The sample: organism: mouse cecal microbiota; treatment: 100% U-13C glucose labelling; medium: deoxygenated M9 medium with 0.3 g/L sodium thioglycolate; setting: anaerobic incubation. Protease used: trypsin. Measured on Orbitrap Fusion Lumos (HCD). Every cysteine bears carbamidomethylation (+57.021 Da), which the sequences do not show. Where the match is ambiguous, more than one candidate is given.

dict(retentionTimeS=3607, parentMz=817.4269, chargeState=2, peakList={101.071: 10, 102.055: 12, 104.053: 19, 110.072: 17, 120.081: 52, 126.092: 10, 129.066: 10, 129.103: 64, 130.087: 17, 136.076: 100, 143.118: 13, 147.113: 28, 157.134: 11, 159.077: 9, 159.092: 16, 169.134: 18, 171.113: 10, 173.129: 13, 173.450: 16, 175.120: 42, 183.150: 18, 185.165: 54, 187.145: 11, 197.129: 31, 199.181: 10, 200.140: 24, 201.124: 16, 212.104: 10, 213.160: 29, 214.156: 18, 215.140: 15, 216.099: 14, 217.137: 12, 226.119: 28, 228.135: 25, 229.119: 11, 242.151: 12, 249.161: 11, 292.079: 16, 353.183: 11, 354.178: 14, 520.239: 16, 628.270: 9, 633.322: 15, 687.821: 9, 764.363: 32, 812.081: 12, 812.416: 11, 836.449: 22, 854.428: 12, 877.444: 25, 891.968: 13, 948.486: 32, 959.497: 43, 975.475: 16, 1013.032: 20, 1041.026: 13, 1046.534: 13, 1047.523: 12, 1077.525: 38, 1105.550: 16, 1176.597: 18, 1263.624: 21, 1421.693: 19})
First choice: VLGTSVEAIMITEDR
Estimated probability: 0.99
Error: -0.0 ppm
Backbone bonds with an ion: 10 of 14
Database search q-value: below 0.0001
Order taken from the database: V1-L2, G3-T4, T12-D14
Annotated peaks:
  175.120 y1
  520.239 y4
  633.322 y5
  764.363 y6
  877.444 y7
  948.486 y8
  1077.525 y9
  1176.597 y10
  1263.624 y11
  1421.693 y13
  213.160 b2
  185.165 a2
  102.055 imm(E)
  104.053 imm(M)